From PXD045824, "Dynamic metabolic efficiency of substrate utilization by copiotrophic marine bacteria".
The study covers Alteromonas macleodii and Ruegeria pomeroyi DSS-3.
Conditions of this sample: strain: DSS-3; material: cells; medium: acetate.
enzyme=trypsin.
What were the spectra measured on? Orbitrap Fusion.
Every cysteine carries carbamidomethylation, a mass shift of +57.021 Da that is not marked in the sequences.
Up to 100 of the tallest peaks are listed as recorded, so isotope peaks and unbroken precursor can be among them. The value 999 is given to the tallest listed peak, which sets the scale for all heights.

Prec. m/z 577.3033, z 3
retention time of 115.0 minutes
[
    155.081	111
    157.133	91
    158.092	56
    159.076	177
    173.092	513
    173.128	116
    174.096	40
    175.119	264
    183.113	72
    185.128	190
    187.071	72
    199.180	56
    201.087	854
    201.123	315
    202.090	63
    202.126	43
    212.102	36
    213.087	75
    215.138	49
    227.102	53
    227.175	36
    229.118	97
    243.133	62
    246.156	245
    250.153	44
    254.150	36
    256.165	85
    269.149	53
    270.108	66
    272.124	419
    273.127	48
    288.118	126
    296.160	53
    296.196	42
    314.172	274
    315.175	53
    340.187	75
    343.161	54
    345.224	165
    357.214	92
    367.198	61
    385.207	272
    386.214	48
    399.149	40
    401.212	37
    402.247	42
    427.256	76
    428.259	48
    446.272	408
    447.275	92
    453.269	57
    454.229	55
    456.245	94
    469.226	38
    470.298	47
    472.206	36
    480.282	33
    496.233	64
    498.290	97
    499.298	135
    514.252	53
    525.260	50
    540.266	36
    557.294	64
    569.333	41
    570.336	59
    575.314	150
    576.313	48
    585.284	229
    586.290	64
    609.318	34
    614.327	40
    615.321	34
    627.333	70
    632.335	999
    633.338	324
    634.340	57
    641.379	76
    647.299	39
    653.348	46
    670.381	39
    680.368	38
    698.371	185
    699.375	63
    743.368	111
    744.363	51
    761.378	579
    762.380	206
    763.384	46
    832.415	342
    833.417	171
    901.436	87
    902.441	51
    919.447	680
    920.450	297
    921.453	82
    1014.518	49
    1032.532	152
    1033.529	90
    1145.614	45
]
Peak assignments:
175.119  y1
246.156  y2
345.224  y3
446.272  y4
575.314  y5
632.335  y6
761.378  y7
832.415  y8
919.447  y9
1032.532  y10
1145.614  y11
201.087  b2
272.124  b3
385.207  b4
456.245  b5
585.284  b6
698.371  b7
158.092  y1-NH3
428.259  y4-H2O
614.327  y6-H2O
743.368  y7-H2O
901.436  y9-H2O
1014.518  y10-H2O
367.198  b4-H2O
173.092  a2
357.214  a4
557.294  a6
670.381  a7
157.133  AL-CO internal
159.076  SA internal
173.128  LS-CO internal
183.113  LS-H2O internal
185.128  AL internal
187.071  EG internal
199.180  LL-CO internal
201.123  LS internal
215.138  EL-CO internal
227.175  LL internal
243.133  EL internal
256.165  ALA internal
270.108  SAE-H2O internal
288.118  SAE internal
296.160  EAL-H2O internal
314.172  EAL internal
427.256  LAEL internal
174.096  a2+i
202.090  b2+i
202.126  LS internal+i
273.127  b3+i
315.175  EAL internal+i
386.214  b4+i
447.275  y4+i
576.313  y5+i
586.290  b6+i
633.338  y6+i
634.340  y6+2i
699.375  b7+i
762.380  y7+i
763.384  y7+2i
833.417  y8+i
902.441  y9-H2O+i
920.450  y9+i
921.453  y9+2i
1033.529  y10+i
Peptide: AEALAELLSAEGETVAR (prob. 99%)
Modifications: none
Elemental formula: C73H124N20O28
Precursor error: -0.8 ppm
Backbone bonds with an ion: 15 of 16
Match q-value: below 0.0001
Protein's organism: Ruegeria pomeroyi
Neutral mass: 1728.888 Da
Order not fixed by the main ion series: A1-E2